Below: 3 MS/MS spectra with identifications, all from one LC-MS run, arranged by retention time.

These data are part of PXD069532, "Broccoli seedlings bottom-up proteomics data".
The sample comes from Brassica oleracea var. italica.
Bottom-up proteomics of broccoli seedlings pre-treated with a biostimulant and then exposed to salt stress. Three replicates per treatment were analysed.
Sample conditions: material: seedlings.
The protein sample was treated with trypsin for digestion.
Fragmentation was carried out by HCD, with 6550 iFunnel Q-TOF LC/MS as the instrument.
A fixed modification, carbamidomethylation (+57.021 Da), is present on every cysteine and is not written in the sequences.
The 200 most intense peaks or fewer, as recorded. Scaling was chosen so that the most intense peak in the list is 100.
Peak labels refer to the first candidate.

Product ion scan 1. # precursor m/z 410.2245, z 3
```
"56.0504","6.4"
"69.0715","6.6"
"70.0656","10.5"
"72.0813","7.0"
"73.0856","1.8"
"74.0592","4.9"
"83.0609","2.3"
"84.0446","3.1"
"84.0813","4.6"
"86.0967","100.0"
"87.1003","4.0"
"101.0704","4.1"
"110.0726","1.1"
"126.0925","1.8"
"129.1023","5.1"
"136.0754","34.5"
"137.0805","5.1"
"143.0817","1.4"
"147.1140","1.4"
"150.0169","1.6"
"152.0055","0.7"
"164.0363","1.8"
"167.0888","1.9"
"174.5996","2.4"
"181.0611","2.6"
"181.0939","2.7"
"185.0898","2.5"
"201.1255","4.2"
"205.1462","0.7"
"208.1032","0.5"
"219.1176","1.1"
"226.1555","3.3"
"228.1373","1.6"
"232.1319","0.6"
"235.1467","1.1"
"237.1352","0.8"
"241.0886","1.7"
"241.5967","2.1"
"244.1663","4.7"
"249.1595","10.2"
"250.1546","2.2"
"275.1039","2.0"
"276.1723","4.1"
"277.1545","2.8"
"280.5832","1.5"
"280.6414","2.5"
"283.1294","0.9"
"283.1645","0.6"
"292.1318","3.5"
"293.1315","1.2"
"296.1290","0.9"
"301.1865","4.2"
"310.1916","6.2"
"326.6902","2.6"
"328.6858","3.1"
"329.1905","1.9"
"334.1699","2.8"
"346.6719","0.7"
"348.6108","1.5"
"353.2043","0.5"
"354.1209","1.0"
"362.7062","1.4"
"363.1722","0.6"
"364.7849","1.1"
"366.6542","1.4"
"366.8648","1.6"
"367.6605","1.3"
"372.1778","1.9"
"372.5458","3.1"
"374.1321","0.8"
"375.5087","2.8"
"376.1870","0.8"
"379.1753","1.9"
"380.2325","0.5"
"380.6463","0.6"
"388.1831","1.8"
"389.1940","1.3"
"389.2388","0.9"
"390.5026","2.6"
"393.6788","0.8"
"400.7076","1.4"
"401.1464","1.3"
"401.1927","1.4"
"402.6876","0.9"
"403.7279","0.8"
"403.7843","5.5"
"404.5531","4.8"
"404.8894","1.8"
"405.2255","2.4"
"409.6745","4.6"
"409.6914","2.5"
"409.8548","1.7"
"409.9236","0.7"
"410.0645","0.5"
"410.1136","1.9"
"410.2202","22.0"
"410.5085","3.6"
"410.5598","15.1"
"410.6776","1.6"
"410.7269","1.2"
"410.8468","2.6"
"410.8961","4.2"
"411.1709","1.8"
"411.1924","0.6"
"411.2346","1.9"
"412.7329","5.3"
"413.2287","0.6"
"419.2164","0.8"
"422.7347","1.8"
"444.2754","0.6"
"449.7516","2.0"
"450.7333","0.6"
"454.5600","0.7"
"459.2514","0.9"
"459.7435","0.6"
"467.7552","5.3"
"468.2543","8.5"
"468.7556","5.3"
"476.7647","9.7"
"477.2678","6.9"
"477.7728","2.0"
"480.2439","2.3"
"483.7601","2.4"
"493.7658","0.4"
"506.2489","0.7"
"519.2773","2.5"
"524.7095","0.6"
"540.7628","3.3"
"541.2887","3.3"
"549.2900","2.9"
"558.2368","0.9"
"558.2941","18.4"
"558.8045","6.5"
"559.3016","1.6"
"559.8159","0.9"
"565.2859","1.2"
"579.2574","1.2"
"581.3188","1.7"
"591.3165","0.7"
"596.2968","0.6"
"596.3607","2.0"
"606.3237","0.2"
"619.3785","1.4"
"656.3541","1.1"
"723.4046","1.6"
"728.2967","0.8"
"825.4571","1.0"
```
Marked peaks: 147.11 y1 +K | 74.06 y1^2 | 723.40 y6 | 412.73 y7^2 +T | 476.76 y8^2 +Q | 558.29 y9^2 +Y | 277.15 b2 +LY | 129.10 y1-H2O | 353.20 y6-H2O^2 | 403.73 y7-H2O^2 | 467.76 y8-H2O^2 | 468.25 y8-NH3^2 | 549.29 y9-H2O^2 | 388.18 b3-NH3 | 249.16 a2 | 404.55 precursor-NH3^3 | 84.04 imm Q-NH3 | 84.08 imm K-NH3 | 86.10 imm L/I | 101.07 imm Q | 136.08 imm Y | 87.10 imm L/I isotope | 137.08 imm Y isotope | 404.89 precursor-NH3^3 isotope | 405.23 precursor-NH3^3 2nd isotope | 468.76 y8-NH3^2 isotope | 477.27 y8^2 isotope | 477.77 y8^2 2nd isotope
Plausible peptides:
1. LYQTIGSYRK: 85%
Calculated monoisotopic mass: 1227.6612 Da
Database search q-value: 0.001
Protein match: F-box associated beta-propeller type 1 domain-containing protein (BOLC3T17660H, A0A3P6BE82)
Measured neutral mass: 1227.652 Da

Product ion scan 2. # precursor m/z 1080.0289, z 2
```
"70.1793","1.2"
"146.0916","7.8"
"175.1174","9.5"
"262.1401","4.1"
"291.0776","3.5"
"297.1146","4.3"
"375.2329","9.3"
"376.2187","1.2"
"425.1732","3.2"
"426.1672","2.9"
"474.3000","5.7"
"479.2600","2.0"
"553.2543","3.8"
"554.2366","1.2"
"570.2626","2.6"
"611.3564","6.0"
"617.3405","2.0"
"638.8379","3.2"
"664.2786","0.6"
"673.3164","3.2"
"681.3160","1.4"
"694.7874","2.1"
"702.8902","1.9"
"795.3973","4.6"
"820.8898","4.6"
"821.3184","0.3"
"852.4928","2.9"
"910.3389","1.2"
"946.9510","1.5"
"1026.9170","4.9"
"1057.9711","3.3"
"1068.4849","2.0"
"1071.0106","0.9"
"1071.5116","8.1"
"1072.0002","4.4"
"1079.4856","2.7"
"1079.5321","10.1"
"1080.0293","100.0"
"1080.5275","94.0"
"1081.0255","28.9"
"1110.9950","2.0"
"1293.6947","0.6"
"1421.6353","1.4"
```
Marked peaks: 175.12 y1 +R | 375.23 y3 +IS | 474.30 y4 +V | 611.36 y5 +H | 852.49 y7 +LQ | 1293.69 y11 | 297.11 b3 +[-17.0265]-QQG | 425.17 b4 +Q | 638.84 y11-NH3^2 | 795.40 y14-NH3^2 | 1071.01 precursor-H2O^2 | 1071.51 precursor-NH3^2 | 1080.03 precursor^2 | 1080.53 precursor^2 isotope | 1081.03 precursor^2 2nd isotope
Plausible peptides:
1. [-17.0265]-QQGQQQGQQGQQLQHVISR: 90%
Calculated monoisotopic mass: 2158.0628 Da
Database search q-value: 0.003
Measured neutral mass: 2158.043 Da

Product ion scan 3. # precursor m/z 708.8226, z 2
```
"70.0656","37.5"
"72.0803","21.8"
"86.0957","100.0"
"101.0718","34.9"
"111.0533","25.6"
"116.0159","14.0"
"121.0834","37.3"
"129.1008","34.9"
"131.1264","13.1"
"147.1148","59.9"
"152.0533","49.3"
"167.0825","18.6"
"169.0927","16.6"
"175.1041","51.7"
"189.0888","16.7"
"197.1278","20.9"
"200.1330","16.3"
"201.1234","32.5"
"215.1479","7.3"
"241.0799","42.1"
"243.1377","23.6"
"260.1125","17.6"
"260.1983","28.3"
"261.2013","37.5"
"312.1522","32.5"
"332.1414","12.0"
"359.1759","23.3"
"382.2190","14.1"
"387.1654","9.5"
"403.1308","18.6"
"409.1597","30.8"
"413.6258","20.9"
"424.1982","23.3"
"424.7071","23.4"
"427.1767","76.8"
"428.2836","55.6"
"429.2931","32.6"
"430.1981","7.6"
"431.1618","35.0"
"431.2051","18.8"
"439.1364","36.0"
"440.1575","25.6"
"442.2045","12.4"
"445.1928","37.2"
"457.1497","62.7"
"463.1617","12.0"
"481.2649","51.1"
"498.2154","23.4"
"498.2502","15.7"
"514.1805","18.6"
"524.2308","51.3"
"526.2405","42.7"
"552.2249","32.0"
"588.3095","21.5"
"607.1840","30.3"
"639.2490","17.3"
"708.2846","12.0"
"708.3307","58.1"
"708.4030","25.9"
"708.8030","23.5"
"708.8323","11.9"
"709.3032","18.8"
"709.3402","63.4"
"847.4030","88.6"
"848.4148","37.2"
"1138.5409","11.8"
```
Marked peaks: 147.11 y1 +K | 260.20 y2 +L | 428.28 y4 +PA | 588.31 y5 +C | 847.40 y7 +CV | 241.08 b2 +[-17.0265]-QE | 457.15 b4 +DT | 129.10 y1-H2O | 439.14 b4-H2O | 552.22 b5-H2O | 442.20 internal CPAL | 70.07 imm P | 72.08 imm V | 86.10 imm L/I
Plausible peptides:
1. [-17.0265]-QEDTICVCPALK: 99%
Calculated monoisotopic mass: 1415.6425 Da
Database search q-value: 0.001
Protein match: Bifunctional inhibitor/plant lipid transfer protein/seed storage helical domain-containing protein (BOLC8T48701H, A0A3P6GH33)
Measured neutral mass: 1415.631 Da